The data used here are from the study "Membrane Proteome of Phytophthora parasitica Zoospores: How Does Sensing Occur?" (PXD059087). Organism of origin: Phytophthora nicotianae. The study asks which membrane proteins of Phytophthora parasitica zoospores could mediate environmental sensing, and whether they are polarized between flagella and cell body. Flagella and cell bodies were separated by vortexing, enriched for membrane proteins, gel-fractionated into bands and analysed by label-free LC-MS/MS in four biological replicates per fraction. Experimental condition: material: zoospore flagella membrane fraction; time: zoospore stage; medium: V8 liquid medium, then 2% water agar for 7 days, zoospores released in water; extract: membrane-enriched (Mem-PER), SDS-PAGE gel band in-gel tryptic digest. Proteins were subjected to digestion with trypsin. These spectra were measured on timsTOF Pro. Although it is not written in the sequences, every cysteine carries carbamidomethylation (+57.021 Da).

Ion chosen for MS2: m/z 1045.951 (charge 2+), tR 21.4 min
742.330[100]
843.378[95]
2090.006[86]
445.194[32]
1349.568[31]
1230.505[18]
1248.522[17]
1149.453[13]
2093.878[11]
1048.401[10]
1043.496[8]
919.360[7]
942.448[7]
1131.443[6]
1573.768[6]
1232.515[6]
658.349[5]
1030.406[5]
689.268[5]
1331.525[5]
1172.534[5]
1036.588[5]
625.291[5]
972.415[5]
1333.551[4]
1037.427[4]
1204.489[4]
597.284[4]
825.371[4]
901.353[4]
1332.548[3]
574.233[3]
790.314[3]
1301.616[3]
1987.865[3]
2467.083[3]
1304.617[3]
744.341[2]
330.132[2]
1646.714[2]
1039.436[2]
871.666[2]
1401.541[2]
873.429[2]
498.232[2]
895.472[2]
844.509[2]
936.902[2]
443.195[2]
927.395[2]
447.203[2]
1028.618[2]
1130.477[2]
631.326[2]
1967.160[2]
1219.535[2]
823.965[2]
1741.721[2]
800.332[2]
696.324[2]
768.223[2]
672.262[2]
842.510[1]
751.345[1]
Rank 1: AEETEETEETVTPAEPEAE
Assignment confidence: 0.99
Monoisotopic mass: 2089.8699 Da | Intensity explained: 64% | Bonds covered: 10 of 18 | Termini: one end was not made by the enzyme | Order taken from the database: A1-E3, T4-E6, P13-A14, P16-E19
Fragment ions: b3 = 330.132, y4 = 445.194, y5 = 574.233, b6 = 689.268, y7 = 742.330, b7 = 790.314, y8-H2O = 825.371, y8 = 843.378, b8-H2O = 901.353, b8 = 919.360, y9 = 942.448, precursor-NH3^2+ = 1037.427, y10 = 1043.496, b9 = 1048.401, b10-H2O = 1131.443, b10 = 1149.453, y11 = 1172.534, b11-H2O = 1230.505, b11 = 1248.522, b12 = 1349.568, b15 = 1646.714